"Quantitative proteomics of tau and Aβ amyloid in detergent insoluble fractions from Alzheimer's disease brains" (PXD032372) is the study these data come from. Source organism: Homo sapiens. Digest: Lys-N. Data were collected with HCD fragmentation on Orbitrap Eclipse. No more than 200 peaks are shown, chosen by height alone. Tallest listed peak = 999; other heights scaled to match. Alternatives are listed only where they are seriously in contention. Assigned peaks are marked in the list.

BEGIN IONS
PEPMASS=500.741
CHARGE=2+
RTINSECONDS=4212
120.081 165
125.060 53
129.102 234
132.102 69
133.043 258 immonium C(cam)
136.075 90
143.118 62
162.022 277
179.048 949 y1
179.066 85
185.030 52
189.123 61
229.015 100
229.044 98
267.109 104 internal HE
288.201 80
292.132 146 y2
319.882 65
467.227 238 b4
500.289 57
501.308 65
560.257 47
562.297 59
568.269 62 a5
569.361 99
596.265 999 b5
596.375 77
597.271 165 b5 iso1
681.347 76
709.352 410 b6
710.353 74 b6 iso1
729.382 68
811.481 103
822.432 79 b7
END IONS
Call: [+42.0106]-STVHEILC[+57.0215] (0.99)
Modified residues: acetylation on the N-terminus and carbamidomethylation on C8 | Elemental formula: C42H69N11O15S | Calculated mass: 999.4695 Da | Share of listed intensity explained: 62% | Bond coverage: 4 of 7 | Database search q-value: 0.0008 | Neutral mass: 999.467 Da